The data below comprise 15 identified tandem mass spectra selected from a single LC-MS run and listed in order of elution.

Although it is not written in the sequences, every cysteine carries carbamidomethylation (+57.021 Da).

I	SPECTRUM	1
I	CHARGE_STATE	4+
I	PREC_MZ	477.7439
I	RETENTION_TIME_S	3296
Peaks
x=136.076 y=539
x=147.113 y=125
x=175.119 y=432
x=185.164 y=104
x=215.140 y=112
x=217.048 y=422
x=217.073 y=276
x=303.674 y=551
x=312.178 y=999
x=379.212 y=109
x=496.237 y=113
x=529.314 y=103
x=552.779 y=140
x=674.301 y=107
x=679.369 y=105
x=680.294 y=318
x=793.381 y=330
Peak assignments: 175.119 [y1 +R] | 312.178 [y2 +H] | 496.237 [y8++] | 552.779 [y9++ +L] | 674.301 [b6-NH3] | 136.076 [imm Y]
What it could be:
1. LFNQGMILGTSYRDHR (confidence 90%)

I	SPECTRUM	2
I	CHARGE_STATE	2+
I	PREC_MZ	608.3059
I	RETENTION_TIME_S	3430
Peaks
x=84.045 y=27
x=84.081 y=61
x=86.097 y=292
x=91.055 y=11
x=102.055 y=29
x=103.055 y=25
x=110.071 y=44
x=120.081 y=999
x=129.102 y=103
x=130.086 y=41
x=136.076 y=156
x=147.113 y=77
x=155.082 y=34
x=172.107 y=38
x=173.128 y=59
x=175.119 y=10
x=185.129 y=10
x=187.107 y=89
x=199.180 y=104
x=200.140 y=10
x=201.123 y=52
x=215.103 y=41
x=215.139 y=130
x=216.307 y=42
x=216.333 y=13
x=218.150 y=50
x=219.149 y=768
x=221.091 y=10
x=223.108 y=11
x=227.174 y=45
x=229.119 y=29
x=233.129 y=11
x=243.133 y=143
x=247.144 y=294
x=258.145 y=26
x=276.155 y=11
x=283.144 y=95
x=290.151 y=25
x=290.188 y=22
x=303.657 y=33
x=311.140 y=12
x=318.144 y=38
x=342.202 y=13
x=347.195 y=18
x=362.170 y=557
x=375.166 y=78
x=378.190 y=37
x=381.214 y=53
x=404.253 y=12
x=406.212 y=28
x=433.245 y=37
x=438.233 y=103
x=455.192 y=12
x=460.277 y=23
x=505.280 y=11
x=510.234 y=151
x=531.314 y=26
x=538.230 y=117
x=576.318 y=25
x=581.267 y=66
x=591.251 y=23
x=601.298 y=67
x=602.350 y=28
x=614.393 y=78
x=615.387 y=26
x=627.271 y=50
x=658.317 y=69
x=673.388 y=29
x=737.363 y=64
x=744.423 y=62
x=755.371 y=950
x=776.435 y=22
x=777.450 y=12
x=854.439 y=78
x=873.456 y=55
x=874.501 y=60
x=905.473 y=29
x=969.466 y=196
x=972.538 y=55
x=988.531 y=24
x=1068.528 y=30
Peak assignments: 147.113 [y1 +K] | 218.150 [y2 +A] | 381.214 [y3 +Y] | 438.233 [y4 +G] | 601.298 [y5 +Y] | 658.317 [y6 +G] | 755.371 [y7 +P] | 378.190 [y7++] | 854.439 [y8 +V] | 969.466 [y9 +D] | 1068.528 [y10 +V] | 247.144 [b2 +FV] | 362.170 [b3 +D] | 129.102 [y1-H2O] | 130.086 [y1-NH3] | 200.140 [y2-H2O] | 201.123 [y2-NH3] | 219.149 [a2] | 155.082 [PG internal] | 187.107 [VD-CO internal] | 215.103 [VD internal] | 221.091 [GY internal] | 318.144 [PGY internal] | 375.166 [PGYG internal] | 455.192 [YGYA internal] | 538.230 [PGYGY internal] | 84.081 [imm K-NH3] | 120.081 [imm F] | 136.076 [imm Y]
What it could be:
1. FVDVPGYGYAK (confidence 99%)

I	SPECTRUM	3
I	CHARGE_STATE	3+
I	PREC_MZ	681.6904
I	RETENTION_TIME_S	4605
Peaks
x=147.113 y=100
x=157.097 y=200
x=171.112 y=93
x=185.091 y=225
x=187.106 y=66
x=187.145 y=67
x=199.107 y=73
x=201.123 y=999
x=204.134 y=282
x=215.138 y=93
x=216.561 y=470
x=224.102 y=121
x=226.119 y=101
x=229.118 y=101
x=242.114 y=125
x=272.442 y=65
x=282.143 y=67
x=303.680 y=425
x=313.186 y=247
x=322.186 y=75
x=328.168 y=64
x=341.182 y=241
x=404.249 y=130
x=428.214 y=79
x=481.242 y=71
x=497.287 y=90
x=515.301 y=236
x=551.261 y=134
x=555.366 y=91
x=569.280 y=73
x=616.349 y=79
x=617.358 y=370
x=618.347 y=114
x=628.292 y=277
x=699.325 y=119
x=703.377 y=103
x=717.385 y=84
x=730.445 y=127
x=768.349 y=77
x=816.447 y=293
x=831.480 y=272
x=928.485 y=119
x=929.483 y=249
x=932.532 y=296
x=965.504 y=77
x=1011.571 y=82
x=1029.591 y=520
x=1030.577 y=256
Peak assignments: 147.113 [y1 +K] | 204.134 [y2 +G] | 404.249 [y4 +TV] | 617.358 [y6 +NV] | 730.445 [y7 +I] | 831.480 [y8 +T] | 932.532 [y9 +T] | 1029.591 [y10 +P] | 515.301 [y10++] | 229.118 [b2 +DL] | 187.106 [y2-NH3] | 1011.571 [y10-H2O] | 201.123 [a2] | 157.097 [GV internal] | 171.112 [PT-CO internal] | 185.091 [PS internal] | 187.145 [TI-CO internal] | 199.107 [PT internal] | 215.138 [TI internal] | 224.102 [PSG-H2O internal] | 242.114 [PSG internal] | 341.182 [PSGV internal] | 428.214 [PSGVS internal]
What it could be:
1. DLPSGVSAEASPTTINVTVGK (confidence 90%)

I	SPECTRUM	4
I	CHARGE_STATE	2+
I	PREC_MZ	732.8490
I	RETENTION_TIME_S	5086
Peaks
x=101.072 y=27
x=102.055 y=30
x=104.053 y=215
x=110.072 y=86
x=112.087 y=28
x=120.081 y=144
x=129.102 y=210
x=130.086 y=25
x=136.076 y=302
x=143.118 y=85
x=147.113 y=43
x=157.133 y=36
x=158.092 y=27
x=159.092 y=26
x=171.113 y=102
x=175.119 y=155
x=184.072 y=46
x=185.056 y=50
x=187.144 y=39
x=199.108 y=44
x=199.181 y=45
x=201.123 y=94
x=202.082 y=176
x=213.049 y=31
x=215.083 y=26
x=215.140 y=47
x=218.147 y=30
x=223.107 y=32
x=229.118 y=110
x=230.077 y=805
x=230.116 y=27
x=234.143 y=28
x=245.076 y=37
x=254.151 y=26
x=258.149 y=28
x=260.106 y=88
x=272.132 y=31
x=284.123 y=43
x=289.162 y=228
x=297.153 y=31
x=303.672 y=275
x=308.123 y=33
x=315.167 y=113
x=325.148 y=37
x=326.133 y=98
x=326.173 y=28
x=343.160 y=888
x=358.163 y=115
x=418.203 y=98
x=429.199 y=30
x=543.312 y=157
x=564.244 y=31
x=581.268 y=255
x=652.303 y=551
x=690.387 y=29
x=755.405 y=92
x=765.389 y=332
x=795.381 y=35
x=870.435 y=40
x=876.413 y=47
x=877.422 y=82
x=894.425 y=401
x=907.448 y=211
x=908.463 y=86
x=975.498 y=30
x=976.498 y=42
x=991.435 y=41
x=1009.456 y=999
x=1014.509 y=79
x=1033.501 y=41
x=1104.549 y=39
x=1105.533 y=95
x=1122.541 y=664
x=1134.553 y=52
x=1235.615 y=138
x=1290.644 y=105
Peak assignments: 175.119 [y1 +R] | 289.162 [y2 +N] | 418.203 [y3 +E] | 581.268 [y4 +Y] | 652.303 [y5 +A] | 765.389 [y6 +I] | 894.425 [y7 +E] | 1009.456 [y8 +D] | 1122.541 [y9 +L] | 1235.615 [y10 +L] | 230.077 [b2 +ND] | 343.160 [b3 +L] | 158.092 [y1-NH3] | 272.132 [y2-NH3] | 564.244 [y4-NH3] | 876.413 [y7-H2O] | 213.049 [b2-NH3] | 325.148 [b3-H2O] | 326.133 [b3-NH3] | 795.381 [b7-H2O] | 202.082 [a2] | 315.167 [a3] | 201.123 [DL-CO internal] | 229.118 [DL internal] | 245.076 [DE internal] | 358.163 [LDE internal] | 429.199 [DEIA internal] | 102.055 [imm E] | 112.087 [imm R-NH3] | 136.076 [imm Y]
What it could be:
1. NDLLDEIAYENR (confidence 99%)

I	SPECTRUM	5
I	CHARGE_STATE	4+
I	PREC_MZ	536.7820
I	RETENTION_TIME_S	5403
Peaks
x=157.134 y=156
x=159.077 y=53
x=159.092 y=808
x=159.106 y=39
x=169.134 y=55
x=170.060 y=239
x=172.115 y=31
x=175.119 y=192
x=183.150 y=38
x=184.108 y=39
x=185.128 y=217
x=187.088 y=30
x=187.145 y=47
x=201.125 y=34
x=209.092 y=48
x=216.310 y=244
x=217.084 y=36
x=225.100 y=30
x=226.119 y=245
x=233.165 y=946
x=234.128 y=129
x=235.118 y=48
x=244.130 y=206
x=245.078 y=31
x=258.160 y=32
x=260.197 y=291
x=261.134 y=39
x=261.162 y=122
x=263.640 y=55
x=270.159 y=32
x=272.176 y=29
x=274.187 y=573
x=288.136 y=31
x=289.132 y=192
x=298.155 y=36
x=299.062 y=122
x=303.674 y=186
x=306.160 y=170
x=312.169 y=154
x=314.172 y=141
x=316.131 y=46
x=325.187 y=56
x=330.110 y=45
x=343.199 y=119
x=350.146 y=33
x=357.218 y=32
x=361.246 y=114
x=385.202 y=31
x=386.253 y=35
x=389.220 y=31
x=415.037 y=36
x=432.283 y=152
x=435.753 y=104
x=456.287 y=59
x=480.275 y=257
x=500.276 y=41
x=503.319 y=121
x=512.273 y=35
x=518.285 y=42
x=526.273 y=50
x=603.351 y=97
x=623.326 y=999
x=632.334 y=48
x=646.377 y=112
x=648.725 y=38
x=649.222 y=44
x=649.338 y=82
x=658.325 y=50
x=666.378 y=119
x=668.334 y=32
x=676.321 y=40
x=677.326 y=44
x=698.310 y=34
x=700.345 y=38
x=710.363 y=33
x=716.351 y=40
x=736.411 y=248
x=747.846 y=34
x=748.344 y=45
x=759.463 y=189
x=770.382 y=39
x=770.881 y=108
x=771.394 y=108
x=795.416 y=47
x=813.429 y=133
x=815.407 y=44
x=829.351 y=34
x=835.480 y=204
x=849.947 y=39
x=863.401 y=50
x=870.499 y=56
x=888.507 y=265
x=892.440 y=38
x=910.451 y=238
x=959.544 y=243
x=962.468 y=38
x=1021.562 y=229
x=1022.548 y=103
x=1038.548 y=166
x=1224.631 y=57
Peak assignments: 175.119 [y1 +R] | 274.187 [y2 +V] | 389.220 [y3 +D] | 526.273 [y4 +H] | 263.640 [y4++] | 623.326 [y5 +P] | 312.169 [y5++] | 736.411 [y6 +I] | 835.480 [y7 +V] | 1021.562 [y8 +W] | 261.162 [b2 +FI] | 863.401 [b7-H2O] | 233.165 [a2] | 350.146 [PHD internal] | 159.092 [imm W]
What it could be:
1. FIWFGETNKWVIPHDVR (confidence 99%)

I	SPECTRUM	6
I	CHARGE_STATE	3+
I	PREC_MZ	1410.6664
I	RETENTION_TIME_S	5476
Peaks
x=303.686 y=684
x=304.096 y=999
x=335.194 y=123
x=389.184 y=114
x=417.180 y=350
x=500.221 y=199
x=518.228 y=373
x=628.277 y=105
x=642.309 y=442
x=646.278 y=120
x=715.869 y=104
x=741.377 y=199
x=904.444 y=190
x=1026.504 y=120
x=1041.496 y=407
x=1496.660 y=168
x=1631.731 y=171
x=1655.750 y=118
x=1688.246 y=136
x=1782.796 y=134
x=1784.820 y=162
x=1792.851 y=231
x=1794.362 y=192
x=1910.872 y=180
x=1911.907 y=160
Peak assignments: 335.194 [y3 +STK] | 642.309 [y6 +SGY] | 741.377 [y7 +V] | 904.444 [y8 +Y] | 1041.496 [y9 +H] | 1910.872 [y19] | 1792.851 [y34++] | 304.096 [b3 +DMG] | 417.180 [b4 +L] | 518.228 [b5 +T] | 646.278 [b6 +Q] | 500.221 [b5-H2O] | 628.277 [b6-H2O] | 1782.796 [b17-H2O] | 389.184 [a4]
What it could be:
1. DMGLTQPILGPDGFNDEKYVEGAGAANTNNVHYVSGYSTK (confidence 90%)

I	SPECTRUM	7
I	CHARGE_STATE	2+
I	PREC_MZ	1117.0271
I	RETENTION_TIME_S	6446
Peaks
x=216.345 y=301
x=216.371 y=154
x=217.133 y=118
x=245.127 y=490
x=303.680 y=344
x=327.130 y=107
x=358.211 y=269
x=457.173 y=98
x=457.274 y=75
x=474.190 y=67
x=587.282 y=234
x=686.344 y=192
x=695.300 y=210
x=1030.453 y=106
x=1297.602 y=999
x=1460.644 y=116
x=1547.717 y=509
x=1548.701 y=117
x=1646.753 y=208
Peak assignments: 695.300 [y6] | 1030.453 [y9 +STF] | 1297.602 [y12 +PGL] | 1460.644 [y13 +Y] | 1547.717 [y14 +S] | 1646.753 [y15 +V] | 327.130 [b3 +NDP] | 474.190 [b4 +F] | 587.282 [b5 +L] | 686.344 [b6 +V] | 457.173 [b4-NH3] | 217.133 [PF-CO internal] | 245.127 [PF internal] | 358.211 [PFL internal]
What it could be:
1. NDPFLVSYPGLSTFSSNMEK (confidence 90%)

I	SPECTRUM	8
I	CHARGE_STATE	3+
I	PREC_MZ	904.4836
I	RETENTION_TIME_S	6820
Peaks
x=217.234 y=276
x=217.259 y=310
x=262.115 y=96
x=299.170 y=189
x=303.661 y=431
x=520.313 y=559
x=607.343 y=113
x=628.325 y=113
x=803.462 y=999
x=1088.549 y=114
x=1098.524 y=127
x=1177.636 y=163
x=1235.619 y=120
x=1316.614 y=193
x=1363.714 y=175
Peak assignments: 520.313 [y4] | 607.343 [y5 +S] | 803.462 [y7 +PV] | 1177.636 [y10 +FNL] | 1363.714 [y12 +GE] | 1088.549 [b9] | 1235.619 [b10 +F] | 262.115 [FN internal]
What it could be:
1. SKFKPEIEEFIGEFNLPVSPLYK (confidence 90%)

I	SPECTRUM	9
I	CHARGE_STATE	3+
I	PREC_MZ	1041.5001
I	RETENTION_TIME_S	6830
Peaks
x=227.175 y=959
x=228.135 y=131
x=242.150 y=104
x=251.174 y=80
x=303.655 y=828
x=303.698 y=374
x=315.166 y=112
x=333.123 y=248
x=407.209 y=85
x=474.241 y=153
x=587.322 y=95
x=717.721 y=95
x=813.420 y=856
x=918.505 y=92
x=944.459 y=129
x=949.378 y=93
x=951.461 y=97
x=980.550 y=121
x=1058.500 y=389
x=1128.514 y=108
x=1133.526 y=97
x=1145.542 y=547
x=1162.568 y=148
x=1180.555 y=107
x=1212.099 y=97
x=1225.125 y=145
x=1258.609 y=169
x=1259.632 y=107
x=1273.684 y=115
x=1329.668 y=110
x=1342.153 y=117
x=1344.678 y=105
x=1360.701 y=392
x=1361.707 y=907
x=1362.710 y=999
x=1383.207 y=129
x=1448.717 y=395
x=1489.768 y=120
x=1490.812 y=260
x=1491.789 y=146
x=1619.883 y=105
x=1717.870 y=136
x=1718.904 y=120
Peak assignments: 474.241 [y4] | 587.322 [y5 +I] | 813.420 [y7 +PE] | 407.209 [y7++] | 944.459 [y8 +M] | 1058.500 [y9 +N] | 1145.542 [y10 +S] | 1258.609 [y11 +L] | 1329.668 [y12 +A] | 1344.678 [y24++] | 1128.514 [y10-NH3] | 315.166 [LSN internal] | 333.123 [SNM internal]
What it could be:
1. ATFDLALKFDQEEGDIALSNMPEINANR (confidence 90%)

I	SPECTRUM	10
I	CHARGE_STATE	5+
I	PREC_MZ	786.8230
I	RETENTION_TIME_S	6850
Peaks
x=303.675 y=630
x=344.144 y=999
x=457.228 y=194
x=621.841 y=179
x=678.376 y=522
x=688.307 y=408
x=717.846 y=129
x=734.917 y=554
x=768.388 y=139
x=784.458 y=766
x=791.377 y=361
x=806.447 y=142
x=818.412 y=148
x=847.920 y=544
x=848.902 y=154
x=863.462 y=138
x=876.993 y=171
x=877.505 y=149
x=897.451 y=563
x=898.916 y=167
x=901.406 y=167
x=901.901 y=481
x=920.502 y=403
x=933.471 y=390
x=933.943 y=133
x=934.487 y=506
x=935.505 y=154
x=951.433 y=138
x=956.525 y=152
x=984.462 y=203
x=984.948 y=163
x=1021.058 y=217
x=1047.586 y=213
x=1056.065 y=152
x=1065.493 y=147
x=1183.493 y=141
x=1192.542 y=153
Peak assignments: 621.841 [y11++] | 678.376 [y12++ +I] | 734.917 [y13++ +I] | 784.458 [y14++ +V] | 876.993 [y16++ +NA] | 920.502 [y17++ +S] | 1056.065 [y20++ +AEA] | 806.447 [b8] | 863.462 [b9 +G] | 1047.586 [b11 +AI]
What it could be:
1. VNVVHSAVGAINESDITLAEASNAVIIGFNVRPTPQAR (confidence 90%)

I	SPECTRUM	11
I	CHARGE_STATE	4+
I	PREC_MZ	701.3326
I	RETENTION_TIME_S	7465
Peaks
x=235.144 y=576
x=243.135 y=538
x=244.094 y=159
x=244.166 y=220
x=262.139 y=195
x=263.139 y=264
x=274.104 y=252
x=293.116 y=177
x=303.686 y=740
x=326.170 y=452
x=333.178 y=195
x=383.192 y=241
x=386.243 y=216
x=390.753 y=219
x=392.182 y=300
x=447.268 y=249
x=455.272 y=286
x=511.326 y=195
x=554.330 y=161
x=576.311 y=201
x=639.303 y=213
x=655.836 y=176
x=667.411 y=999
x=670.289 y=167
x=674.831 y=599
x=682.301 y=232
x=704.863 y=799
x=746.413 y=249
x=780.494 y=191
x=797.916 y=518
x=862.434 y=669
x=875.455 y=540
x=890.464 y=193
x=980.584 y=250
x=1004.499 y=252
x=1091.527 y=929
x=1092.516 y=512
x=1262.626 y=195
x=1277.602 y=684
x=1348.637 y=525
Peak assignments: 447.268 [y4] | 576.311 [y5 +E] | 746.413 [y7 +GL] | 875.455 [y8 +E] | 1004.499 [y9 +E] | 1091.527 [y10 +S] | 1277.602 [y11 +W] | 639.303 [y11++] | 1348.637 [y12 +A] | 674.831 [y12++] | 263.139 [b2 +VY] | 392.182 [b3 +E] | 670.289 [b5 +MF] | 235.144 [a2] | 274.104 [DAS internal] | 326.170 [PLD internal] | 383.192 [GPLD internal]
What it could be:
1. VYEMFMGPLDASIAWSEEGLEGSRK (confidence 90%)
Probable second peptide in the scan: SAKVPAILEAVESVVGRPAFVSFDADK/4 at m/z 701.38, with 262.139 [y2] | 333.178 [y3] | 554.330 [b6] | 667.411 [b7] | 682.301 [y6] | 780.494 [b8]

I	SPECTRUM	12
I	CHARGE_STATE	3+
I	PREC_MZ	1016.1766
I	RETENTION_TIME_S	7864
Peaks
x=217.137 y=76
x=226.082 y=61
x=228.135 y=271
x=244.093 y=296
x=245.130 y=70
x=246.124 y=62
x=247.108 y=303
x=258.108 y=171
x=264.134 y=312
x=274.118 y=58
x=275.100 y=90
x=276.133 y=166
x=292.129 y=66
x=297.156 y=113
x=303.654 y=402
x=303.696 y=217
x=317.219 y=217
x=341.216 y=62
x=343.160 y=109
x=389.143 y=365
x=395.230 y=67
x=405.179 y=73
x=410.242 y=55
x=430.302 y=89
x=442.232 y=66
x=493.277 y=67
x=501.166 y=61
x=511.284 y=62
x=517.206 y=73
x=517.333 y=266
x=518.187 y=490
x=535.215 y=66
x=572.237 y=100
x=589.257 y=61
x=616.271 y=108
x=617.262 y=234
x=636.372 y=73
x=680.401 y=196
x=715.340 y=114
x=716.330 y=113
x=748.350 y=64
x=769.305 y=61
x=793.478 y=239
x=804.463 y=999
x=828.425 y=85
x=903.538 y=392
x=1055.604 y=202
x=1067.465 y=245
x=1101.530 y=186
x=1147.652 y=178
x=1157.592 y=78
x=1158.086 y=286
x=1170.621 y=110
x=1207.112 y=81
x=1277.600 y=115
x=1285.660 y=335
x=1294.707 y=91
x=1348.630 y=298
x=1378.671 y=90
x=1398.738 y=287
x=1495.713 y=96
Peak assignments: 317.219 [y3 +GIK] | 430.302 [y4 +L] | 517.333 [y5 +S] | 680.401 [y6 +Y] | 793.478 [y7 +L] | 1055.604 [y9 +YV] | 1170.621 [y10 +D] | 1285.660 [y11 +D] | 1398.738 [y12 +I] | 1157.592 [y20++] | 1207.112 [y21++ +V] | 292.129 [b2 +QY] | 535.215 [b4 +NE] | 274.118 [b2-H2O] | 275.100 [b2-NH3] | 389.143 [b3-NH3] | 517.206 [b4-H2O] | 518.187 [b4-NH3] | 616.271 [b5-H2O] | 617.262 [b5-NH3] | 715.340 [b6-H2O] | 716.330 [b6-NH3] | 828.425 [b7-H2O] | 264.134 [a2] | 217.137 [LM-CO internal] | 226.082 [NE-H2O internal] | 244.093 [NE internal] | 245.130 [LM internal] | 343.160 [NEV internal] | 442.232 [NEVV internal]
What it could be:
1. QYNEVVLMADENNKIDDYVLYSLGIK (confidence 99%)

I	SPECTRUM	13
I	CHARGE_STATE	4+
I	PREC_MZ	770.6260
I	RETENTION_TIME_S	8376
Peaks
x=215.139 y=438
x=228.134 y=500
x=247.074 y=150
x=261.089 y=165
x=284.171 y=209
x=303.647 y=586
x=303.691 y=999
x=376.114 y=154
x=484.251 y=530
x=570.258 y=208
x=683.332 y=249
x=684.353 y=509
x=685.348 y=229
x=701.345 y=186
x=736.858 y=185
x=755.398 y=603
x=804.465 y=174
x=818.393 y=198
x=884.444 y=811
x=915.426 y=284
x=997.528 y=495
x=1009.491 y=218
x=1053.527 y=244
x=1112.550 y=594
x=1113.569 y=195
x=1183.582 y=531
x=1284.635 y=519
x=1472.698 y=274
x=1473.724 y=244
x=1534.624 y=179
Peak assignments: 284.171 [y2 +HK] | 484.251 [y4 +AE] | 755.398 [y7 +ASI] | 884.444 [y8 +E] | 997.528 [y9 +I] | 1112.550 [y10 +D] | 1183.582 [y11 +A] | 1284.635 [y12 +T] | 1472.698 [y14 +ST] | 736.858 [y14++] | 818.393 [y15++ +Y] | 228.134 [b2 +NL] | 701.345 [b7] | 915.426 [b9 +VD] | 684.353 [y13-H2O++] | 570.258 [b6-H2O] | 683.332 [b7-H2O] | 215.139 [LT internal] | 247.074 [DM internal] | 261.089 [ME internal] | 376.114 [DME internal]
What it could be:
1. NLTDGSIVDMEVGIYSTTADIEASIAEHK (confidence 90%)

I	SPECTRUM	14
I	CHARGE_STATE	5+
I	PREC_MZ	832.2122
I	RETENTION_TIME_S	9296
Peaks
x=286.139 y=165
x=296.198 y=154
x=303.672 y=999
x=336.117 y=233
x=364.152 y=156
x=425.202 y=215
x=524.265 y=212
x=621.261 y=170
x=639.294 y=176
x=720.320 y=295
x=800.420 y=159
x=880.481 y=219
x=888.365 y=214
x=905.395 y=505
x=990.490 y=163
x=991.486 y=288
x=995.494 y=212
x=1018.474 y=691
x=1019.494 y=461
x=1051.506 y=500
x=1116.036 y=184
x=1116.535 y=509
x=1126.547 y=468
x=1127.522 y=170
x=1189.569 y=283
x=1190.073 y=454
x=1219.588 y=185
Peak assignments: 425.202 [y3 +YDK] | 524.265 [y4 +V] | 639.294 [y5 +D] | 880.481 [y7 +LK] | 995.494 [y8 +D] | 1126.547 [y9 +M] | 1051.506 [y19++] | 1116.036 [y20++ +E] | 1189.569 [y21++ +F] | 364.152 [b3 +TFD] | 621.261 [b5 +EQ] | 720.320 [b6 +V] | 905.395 [b8 +AN] | 1018.474 [b9 +L] | 888.365 [b8-NH3] | 990.490 [a9] | 286.139 [LDG internal] | 336.117 [DGY internal] | 1190.073 [y21++ iso1]
What it could be:
1. TFDEQVANLVTILDGYFEGGGQHVNLNVMDLKDVYDK (confidence 90%)

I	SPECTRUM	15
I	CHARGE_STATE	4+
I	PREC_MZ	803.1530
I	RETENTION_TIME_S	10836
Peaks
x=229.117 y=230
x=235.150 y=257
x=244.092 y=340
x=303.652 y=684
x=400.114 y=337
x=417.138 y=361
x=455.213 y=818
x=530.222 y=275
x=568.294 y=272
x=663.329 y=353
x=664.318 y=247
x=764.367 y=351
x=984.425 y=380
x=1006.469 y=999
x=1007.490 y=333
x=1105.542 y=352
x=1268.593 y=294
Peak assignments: 663.329 [y7] | 764.367 [y8 +T] | 1006.469 [y10 +NQ] | 1105.542 [y11 +V] | 1268.593 [y12 +Y] | 417.138 [b3 +WDD] | 530.222 [b4 +L] | 984.425 [b8] | 229.117 [DL internal] | 244.092 [DQ internal] | 455.213 [DLPE internal] | 568.294 [PELDL internal]
What it could be:
1. WDDLPELDLYLDQVLLYVNQTTDAAASK (confidence 90%)

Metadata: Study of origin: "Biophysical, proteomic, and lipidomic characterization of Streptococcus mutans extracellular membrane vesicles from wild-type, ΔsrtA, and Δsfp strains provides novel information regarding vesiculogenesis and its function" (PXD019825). Organism(s): Streptococcus mutans serotype C. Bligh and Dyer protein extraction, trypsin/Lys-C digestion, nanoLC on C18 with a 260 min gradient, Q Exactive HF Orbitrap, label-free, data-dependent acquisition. The sample: material: cytoplasmic membrane; medium: Terleckyj defined medium; genotype: wild type. Proteolysis: trypsin. Instrument: Q Exactive HF.